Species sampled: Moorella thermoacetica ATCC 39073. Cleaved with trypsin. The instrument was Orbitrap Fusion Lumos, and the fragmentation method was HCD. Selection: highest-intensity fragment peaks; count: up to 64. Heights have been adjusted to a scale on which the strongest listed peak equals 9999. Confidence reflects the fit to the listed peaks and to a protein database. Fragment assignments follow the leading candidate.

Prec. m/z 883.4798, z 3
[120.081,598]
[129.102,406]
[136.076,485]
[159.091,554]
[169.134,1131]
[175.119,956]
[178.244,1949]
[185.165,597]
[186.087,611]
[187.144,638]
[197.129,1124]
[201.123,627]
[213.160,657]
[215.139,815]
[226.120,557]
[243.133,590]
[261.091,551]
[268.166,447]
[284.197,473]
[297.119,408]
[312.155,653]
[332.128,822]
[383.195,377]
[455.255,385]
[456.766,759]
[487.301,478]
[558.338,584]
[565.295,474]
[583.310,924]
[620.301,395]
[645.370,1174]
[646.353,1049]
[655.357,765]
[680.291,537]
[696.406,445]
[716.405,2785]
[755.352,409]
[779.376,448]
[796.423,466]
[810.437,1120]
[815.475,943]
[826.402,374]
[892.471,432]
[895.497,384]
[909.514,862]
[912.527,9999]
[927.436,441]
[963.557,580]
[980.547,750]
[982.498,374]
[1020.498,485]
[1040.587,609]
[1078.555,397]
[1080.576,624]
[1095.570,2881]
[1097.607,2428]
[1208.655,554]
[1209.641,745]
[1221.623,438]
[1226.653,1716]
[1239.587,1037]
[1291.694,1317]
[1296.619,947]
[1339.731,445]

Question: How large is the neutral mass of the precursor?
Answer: The calculation (m/z − 1.00728) × 3 returns 2647.418 Da.

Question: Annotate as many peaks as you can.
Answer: y1 = 175.119, y4 = 487.301, y5 = 558.338, y6 = 645.370, y7 = 716.405, y8 = 815.475, y9 = 912.527, y9++ = 456.766, y10 = 1040.587, y11 = 1097.607, y12 = 1226.653, y13 = 1339.731, b4 = 383.195, b6 = 583.310, b8 = 810.437, b9 = 909.514, b10 = 980.547, b11 = 1095.570, b12 = 1208.655, y9-NH3 = 895.497, y11-NH3 = 1080.576, b6-H2O = 565.295, b9-NH3 = 892.471, b13-H2O = 1291.694, int(PV-CO) = 169.134, int(VL-CO) = 185.165, int(GQ) = 186.087, int(IT-CO) = 187.144, int(PV) = 197.129, int(TV) = 201.123, int(VL) = 213.160, int(IT) = 215.139, int(QP) = 226.120, int(IE) = 243.133, int(PVA) = 268.166

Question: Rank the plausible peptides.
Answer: LPDGTVLNVADITIEGQPVASAAQLR
ID confidence: 99%